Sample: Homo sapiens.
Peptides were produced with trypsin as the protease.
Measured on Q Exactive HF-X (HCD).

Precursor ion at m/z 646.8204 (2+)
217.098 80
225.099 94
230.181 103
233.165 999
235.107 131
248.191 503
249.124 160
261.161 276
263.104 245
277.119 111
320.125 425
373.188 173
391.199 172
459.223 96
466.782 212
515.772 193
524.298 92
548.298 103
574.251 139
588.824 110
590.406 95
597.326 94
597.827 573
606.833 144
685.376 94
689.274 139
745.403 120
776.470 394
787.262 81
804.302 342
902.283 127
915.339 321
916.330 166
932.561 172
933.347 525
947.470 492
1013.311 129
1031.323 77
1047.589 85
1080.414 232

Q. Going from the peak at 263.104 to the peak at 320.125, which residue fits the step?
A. The spacing comes out at 57.021. That corresponds to glycine (G), residue mass 57.021.

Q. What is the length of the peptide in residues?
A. Length: 11 residues.

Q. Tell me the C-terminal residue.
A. Lysine, i.e. K.

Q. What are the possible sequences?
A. FDGVEGPR[Label:13C(6)]T[Phospho]PK[Label:2H(4)]
Match confidence: 99%

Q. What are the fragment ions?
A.
- 597.83: prec-H3PO4(2+)
- 248.19: y2
- 947.47: b9-H3PO4
- 320.13: b3
- 776.47: y7-H3PO4
- 263.10: b2
- 466.78: y9-H3PO4(2+)
- 515.77: y9(2+)
- 932.56: y9-H3PO4
- 235.11: a2
- 745.40: y6
- 230.18: y2-H2O
- 590.41: y5-H3PO4
- 524.30: y10-H3PO4(2+)
- 1047.59: y10-H3PO4

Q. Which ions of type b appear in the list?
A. b2 and b3.

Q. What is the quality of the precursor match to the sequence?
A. Theoretical m/z 646.8176; mass error +4.3 ppm.